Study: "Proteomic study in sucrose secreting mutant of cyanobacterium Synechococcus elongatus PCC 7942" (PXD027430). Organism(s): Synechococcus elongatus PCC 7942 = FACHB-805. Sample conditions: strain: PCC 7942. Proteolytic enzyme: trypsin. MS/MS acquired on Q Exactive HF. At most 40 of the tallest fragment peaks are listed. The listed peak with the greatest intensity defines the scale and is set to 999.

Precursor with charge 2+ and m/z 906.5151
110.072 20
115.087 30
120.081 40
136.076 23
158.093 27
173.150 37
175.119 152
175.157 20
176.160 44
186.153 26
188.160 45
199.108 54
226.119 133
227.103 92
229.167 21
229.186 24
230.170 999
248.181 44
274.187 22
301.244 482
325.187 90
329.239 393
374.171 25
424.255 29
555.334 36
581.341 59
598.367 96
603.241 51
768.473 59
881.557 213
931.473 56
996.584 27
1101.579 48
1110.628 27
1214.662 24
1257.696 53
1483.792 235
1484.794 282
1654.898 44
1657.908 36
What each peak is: 175.119 (y(1)) | 274.187 (y(2)) | 598.367 (y(5)) | 768.473 (y(7)) | 881.557 (y(8)) | 996.584 (y(9)) | 1110.628 (y(10)) | 1257.696 (y(11)) | 1483.792 (y(13)) | 329.239 (b(1)) | 555.334 (b(3)) | 931.473 (b(6)) | 1101.579 (b(8)) | 1214.662 (b(9)) | 158.093 (y(1)-NH3) | 581.341 (y(5)-NH3) | 301.244 (a(1)) | 199.108 (internal PE-CO) | 226.119 (internal PQ) | 227.103 (internal PE) | 325.187 (internal PQV) | 374.171 (internal PEF) | 424.255 (internal PQVV) | 603.241 (internal PEFND) | 120.081 (imm(F)) | 230.170 (cleaved tag) | 1484.794 (y(13) iso1)
Best candidate: [+229.1629]-VPEFNDLGLPQVVR
Match confidence: secure, 99%
Chemical formula: C80[13C]4H135N20[15N]O23
Theoretical neutral mass: 1811.0144 Da
Intensity explained: 90%
Source protein: Twitching motility protein (Synpcc7942_2070, Q31LG9)
Protein positions: 105-118
Protein's organism: Synechococcus elongatus
Measured neutral mass: 1811.016 Da
Order taken from the database: P2-E3, P10-V12